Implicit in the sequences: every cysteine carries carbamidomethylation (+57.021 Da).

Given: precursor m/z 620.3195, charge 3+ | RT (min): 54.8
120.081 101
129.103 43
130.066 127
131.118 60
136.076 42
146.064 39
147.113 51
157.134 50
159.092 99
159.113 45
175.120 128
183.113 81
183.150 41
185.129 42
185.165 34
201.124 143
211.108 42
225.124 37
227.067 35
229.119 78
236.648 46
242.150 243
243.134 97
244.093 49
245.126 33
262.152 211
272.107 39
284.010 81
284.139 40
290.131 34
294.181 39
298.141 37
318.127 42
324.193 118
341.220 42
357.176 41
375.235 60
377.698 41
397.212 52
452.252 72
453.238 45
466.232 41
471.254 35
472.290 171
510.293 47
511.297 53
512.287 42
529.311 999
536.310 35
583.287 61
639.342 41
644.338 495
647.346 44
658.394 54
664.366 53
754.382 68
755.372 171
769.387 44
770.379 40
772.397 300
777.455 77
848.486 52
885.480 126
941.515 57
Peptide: EVLQ[Deamidated]MWSVLQDGPISR (70%) / EVLQMWSVLQDGPISR via the M+1 peak (30%)
Either deamidation, or the instrument picked a heavier isotope.
Protein's organism: Homo sapiens | Neutral mass: 1857.937 Da
Fragment assignments, taking the likeliest candidate: 159.092 is imm(W), 175.120 is y1, 201.124 is a2, 211.108 is b2-H2O, 229.119 is b2, 236.648 is y4^2, 242.150 is LQ internal, 243.134 is LQ[Deamidated] internal, 244.093 is QD internal, 245.126 is y2-NH3, 262.152 is y2, 290.131 is MW-CO internal, 318.127 is MW internal, 324.193 is b3-H2O, 341.220 is VLQ internal, 357.176 is LQD internal, 375.235 is y3, 377.698 is y7-H2O^2, 453.238 is b4-H2O, 472.290 is y4, 511.297 is y5-H2O, 512.287 is y5-NH3, 529.311 is y5, 644.338 is y6, 754.382 is y7-H2O, 755.372 is y7-NH3, 772.397 is y7, 885.480 is y8

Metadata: Organism of origin: Homo sapiens. Digestion enzyme: trypsin. Fragmented by HCD.